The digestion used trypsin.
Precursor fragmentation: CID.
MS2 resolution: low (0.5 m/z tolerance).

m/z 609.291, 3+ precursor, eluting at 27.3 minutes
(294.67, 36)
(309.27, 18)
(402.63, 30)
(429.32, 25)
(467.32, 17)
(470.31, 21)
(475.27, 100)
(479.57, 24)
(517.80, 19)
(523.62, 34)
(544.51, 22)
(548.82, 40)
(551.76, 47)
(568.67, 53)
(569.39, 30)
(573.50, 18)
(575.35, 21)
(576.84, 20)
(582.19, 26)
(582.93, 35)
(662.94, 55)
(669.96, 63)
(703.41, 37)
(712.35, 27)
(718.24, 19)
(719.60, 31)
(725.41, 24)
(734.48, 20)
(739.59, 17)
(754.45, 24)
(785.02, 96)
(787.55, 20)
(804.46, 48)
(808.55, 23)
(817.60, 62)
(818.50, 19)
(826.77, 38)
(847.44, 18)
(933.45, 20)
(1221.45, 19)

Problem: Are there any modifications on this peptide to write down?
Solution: Nope.

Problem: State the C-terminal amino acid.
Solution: Arginine (R).

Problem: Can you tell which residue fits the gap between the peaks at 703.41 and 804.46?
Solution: Subtraction gives 101.05, which matches the residue mass of threonine (T) (101.05).

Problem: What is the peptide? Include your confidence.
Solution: QETENKYETDLGKDR - 99%

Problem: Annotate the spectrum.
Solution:
294.67	y5^2
402.63	y7^2
467.32	y8^2
470.31	b4-H2O
475.27	y4
523.62	y13^3
548.82	y9^2
669.96	y11^2
703.41	y6
712.35	b6-H2O
725.41	y12-H2O^2
734.48	y12^2
785.02	y13^2
804.46	y7
817.60	b14-H2O^2
826.77	b14^2
933.45	y8

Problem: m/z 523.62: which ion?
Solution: The annotation at m/z 523.62 is y13^3, which stands for the last 13 residues (TENKYETDLGKDR), charge 3+.